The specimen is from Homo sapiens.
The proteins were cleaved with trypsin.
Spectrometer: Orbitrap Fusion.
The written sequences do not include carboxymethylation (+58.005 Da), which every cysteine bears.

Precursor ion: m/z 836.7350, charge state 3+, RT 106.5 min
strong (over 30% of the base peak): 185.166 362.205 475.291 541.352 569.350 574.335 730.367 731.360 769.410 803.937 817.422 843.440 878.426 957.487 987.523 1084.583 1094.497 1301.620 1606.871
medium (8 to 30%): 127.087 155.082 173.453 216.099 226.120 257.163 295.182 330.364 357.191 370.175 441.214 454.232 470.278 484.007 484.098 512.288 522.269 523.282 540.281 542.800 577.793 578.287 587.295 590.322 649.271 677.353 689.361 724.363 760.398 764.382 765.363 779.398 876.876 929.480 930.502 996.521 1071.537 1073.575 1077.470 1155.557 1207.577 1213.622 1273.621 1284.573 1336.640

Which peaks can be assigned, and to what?
216.099 -> int(NT), 257.163 -> y2-H2O, 357.191 -> b3, 362.205 -> y3, 470.278 -> b4, 475.291 -> y4, 541.352 -> a5, 569.350 -> b5, 577.793 -> b10-H2O(2+), 578.287 -> b10-NH3(2+), 590.322 -> y5, 677.353 -> y6, 730.367 -> b6, 764.382 -> y7, 843.440 -> b7, 878.426 -> y8, 957.487 -> b8, 1071.537 -> b9, 1077.470 -> y10-NH3, 1094.497 -> y10, 1155.557 -> b10-NH3, 1207.577 -> y11, 1284.573 -> b11-NH3, 1301.620 -> b11, 1336.640 -> y12

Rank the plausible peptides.
RAELVCLNNTEISENSSDLSQK
Conf.: very strong